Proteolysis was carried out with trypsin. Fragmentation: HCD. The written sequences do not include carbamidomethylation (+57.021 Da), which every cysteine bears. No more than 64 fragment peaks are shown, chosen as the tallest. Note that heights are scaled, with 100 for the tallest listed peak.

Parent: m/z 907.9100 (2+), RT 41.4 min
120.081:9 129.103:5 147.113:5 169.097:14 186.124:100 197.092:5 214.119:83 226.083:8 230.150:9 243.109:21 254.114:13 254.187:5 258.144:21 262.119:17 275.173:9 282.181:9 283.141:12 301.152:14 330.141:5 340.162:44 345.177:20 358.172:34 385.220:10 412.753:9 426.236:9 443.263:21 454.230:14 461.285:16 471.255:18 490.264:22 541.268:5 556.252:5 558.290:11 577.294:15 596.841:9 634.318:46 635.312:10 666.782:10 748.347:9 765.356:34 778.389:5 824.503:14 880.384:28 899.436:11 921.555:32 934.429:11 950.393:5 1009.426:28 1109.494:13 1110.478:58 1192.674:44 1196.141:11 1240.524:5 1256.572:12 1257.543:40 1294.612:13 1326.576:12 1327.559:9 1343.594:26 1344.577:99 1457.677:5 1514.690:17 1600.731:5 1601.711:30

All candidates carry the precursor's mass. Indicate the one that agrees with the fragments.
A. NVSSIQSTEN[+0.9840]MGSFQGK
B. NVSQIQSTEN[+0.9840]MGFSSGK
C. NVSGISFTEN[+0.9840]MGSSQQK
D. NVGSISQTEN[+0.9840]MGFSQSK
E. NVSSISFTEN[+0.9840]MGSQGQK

C, NVSGISFTEN[+0.9840]MGSSQQK. The matched b and y ions number 5 for A, 5 for B, 19 for C, 9 for D and 6 for E.

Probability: 0.90
Assigned peaks:
120.081,imm. F
129.103,y1-H2O
147.113,y1
186.124,a2
197.092,b2-NH3
214.119,b2
258.144,y2-NH3
275.173,y2
283.141,b3-H2O
301.152,b3
340.162,b4-H2O
345.177,internal-SGIS
358.172,b4
385.220,y3-H2O
443.263,a5
454.230,b5-NH3
471.255,b5
490.264,y4
541.268,b6-NH3
558.290,b6
577.294,y5
634.318,y6
765.356,y7
880.384,y8
1009.426,y9
1110.478,y10
1240.524,y11-NH3
1257.543,y11
1326.576,y12-H2O
1327.559,y12-NH3
1344.577,y12
1457.677,y13
1514.690,y14
1601.711,y15
Further peaks fit a co-eluting peptide: NQSPTEAEKPASSSLPSSPPPQLLTR, charge 3, m/z 907.14; its peaks: b2 243.109, b3 330.141, y7 824.503, y8 921.555, y11 1192.674